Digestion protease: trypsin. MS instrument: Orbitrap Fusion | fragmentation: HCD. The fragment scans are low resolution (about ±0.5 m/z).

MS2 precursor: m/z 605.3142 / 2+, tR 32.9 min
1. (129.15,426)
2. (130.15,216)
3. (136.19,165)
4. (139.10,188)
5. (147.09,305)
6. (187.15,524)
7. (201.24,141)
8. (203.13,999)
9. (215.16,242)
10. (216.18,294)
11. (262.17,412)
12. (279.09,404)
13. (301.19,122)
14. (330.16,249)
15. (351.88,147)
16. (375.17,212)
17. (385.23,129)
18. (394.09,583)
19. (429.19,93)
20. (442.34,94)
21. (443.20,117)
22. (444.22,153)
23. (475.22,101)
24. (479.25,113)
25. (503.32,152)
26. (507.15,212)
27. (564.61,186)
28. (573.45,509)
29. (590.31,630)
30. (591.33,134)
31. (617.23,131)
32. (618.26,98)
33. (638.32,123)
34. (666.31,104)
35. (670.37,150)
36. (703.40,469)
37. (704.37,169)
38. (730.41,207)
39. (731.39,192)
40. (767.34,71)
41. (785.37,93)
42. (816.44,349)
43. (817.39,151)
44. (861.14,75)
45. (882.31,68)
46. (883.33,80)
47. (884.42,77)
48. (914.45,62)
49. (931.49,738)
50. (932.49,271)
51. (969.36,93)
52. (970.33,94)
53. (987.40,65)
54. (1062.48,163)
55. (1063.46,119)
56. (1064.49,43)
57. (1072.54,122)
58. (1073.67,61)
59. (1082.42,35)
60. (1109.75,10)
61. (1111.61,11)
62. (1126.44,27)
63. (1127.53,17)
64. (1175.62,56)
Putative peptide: MM(ox)DLISKIDK [low] or M(ox)MDLISKIDK [low]
Localization is not certain.
Measured neutral mass: 1208.614 Da
Peak annotations for the first candidate: y1-H2O 129.15 | y1 147.09 | y2 262.17 | b2 279.09 | y3 375.17 | b3 394.09 | a4 479.25 | y4 503.32 | b4 507.15 | y5 590.31 | y5 isotope 591.33 | y6 703.40 | y6 isotope 704.37 | y7 816.44 | y8-NH3 914.45 | y8 931.49 | y8 isotope 932.49